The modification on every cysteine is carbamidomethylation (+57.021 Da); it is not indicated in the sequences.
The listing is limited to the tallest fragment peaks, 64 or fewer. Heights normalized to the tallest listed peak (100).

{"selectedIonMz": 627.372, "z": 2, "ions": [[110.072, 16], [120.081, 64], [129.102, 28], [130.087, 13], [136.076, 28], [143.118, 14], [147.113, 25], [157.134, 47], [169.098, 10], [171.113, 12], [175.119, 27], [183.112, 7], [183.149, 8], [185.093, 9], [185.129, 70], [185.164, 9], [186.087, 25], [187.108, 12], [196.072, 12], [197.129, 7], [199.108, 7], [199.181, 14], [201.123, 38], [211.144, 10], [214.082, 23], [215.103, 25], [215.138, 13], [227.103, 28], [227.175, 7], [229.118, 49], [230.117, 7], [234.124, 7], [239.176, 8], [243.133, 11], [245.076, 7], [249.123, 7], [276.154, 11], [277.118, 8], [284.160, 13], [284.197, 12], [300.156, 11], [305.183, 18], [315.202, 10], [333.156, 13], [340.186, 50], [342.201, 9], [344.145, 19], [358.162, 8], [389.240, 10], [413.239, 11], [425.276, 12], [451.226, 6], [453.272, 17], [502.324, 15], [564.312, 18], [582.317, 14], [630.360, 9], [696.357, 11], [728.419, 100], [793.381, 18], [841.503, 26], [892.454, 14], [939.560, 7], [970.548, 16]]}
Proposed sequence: LAVEIPELIEK [0.99]
Modified residues: none
Theoretical neutral mass: 1252.7279 Da
Intensity explained: 41%
Bonds covered: 8 of 10
Neutral mass: 1252.729 Da
Fragment annotation:
mz,ion
129.102,y1-H2O
130.087,y1-NH3
147.113,y1
157.134,a2
185.129,b2
276.154,y2
284.197,b3
300.156,internal-AVE
340.186,internal-EIP
342.201,internal-VEI
389.240,y3
413.239,b4
453.272,internal-IPEL
502.324,y4
582.317,internal-PELIE
728.419,y6
841.503,y7
970.548,y8

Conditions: Species in the dataset: Spodoptera frugiperda and Trichoplusia ni. Proteins were cut into peptides with trypsin. The peak lists were processed by MaxQuant, which moves fragments of known charge to their 1+ m/z.